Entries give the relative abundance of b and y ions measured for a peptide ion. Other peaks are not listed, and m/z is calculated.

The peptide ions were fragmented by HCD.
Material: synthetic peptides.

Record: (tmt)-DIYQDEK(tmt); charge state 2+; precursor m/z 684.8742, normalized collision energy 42
345.197, 100 = b1
376.276, 25 = y1
458.281, 21 = b2
505.318, 32 = y2
620.345, 13 = y3
621.345, 14 = b3
748.404, 7 = y4
749.403, 9 = b4
864.430, 16 = b5
911.467, 12 = y5
993.473, 3 = b6
1024.551, 14 = y6

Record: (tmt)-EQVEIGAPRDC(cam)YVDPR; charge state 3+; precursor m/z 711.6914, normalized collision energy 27
175.119, 17 = y1
272.172, 100 = y2
359.213, 6 = b1
487.271, 6 = b2
586.340, 3 = b3
605.343, 1 = b9^2
662.857, 4 = b10^2
715.382, 8 = b4
742.872, 1 = b11^2
824.404, 2 = b12^2
828.466, 3 = b5
873.938, 3 = b13^2
885.488, 4 = b6
931.451, 54 = b14^2
956.525, 6 = b7

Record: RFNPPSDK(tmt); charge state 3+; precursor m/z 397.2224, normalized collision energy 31
209.614, 1 = b3^2
304.177, 7 = b2
338.197, 7 = y4^2
376.276, 28 = y1
386.724, 9 = y5^2
418.220, 100 = b3
491.303, 16 = y2
515.273, 2 = b4
578.335, 34 = y3
675.387, 20 = y4

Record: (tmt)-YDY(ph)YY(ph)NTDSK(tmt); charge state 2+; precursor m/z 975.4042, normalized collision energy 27
376.276, 15 = y1
393.234, 18 = b1
463.308, 100 = y2
508.260, 45 = b2
578.335, 9 = y3
679.382, 8 = y4
751.290, 11 = b3
793.425, 6 = y5
914.353, 4 = b4
1036.455, 5 = y6
1199.518, 7 = y7
1271.426, 3 = b6
1442.548, 23 = y8
1487.501, 36 = b8
1557.575, 7 = y9
1574.533, 4 = b9

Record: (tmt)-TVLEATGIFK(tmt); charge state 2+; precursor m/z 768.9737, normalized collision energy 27
331.218, 59 = b1
376.276, 73 = y1
430.286, 87 = b2
523.344, 77 = y2
543.370, 67 = b3
636.428, 15 = y3
672.413, 100 = b4
693.450, 67 = y4
743.450, 67 = b5
794.497, 75 = y5
844.498, 50 = b6
865.534, 73 = y6
901.519, 16 = b7
994.577, 39 = y7
1014.603, 47 = b8
1107.661, 45 = y8
1161.672, 21 = b9
1206.729, 23 = y9

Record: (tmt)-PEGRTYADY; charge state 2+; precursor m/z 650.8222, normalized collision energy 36
182.081, 16 = y1
297.108, 14 = y2
335.198, 12 = b4^2
368.145, 2 = y3
385.722, 7 = b5^2
423.193, 1 = y7^2
456.266, 17 = b2
467.253, 7 = b6^2
502.772, 10 = b7^2
513.287, 4 = b3
560.285, 100 = b8^2
669.388, 1 = b4
845.379, 11 = y7
974.421, 2 = y8

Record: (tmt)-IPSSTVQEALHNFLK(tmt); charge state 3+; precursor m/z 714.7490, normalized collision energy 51
343.254, 100 = b1
375.739, 3 = y4^2
376.276, 50 = y1
440.307, 3 = b2
489.360, 25 = y2
527.339, 14 = b3
614.371, 20 = b4
636.428, 17 = y3
714.414, 2 = y10^2
715.419, 46 = b5
750.471, 16 = y4
814.487, 15 = b6
887.530, 3 = y5
942.546, 7 = b7
1071.588, 5 = b8
1142.625, 2 = b9

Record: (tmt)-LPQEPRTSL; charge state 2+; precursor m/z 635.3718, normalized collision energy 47
132.102, 6 = y1
219.134, 10 = y2
343.254, 100 = b1
440.307, 6 = b2
475.785, 2 = b6^2
476.283, 4 = y4
568.366, 19 = b3
573.336, 66 = y5
697.408, 14 = b4
702.378, 2 = y6
794.461, 1 = b5
830.437, 3 = y7
927.489, 18 = y8

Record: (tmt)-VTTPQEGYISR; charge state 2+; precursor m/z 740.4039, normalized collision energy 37
175.119, 48 = y1
262.151, 12 = y2
329.239, 73 = b1
375.235, 7 = y3
430.286, 43 = b2
475.241, 3 = y8^2
531.334, 76 = b3
538.298, 4 = y4
595.320, 71 = y5
724.362, 8 = y6
756.445, 23 = b5
852.421, 5 = y7
885.488, 23 = b6
942.509, 47 = b7
949.474, 81 = y8
1050.521, 24 = y9
1105.573, 33 = b8
1151.569, 100 = y10
1218.657, 8 = b9
1305.689, 17 = b10

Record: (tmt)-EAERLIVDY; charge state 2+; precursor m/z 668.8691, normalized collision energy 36
182.081, 6 = y1
297.108, 8 = y2
358.200, 18 = b4^2
359.213, 8 = b1
396.177, 1 = y3
414.742, 9 = b5^2
430.250, 5 = b2
471.285, 15 = b6^2
520.819, 15 = b7^2
559.292, 11 = b3
578.332, 100 = b8^2
715.394, 3 = b4
778.446, 6 = y6
828.478, 1 = b5
907.488, 2 = y7
941.562, 3 = b6
978.525, 12 = y8
1040.630, 1 = b7
1155.657, 2 = b8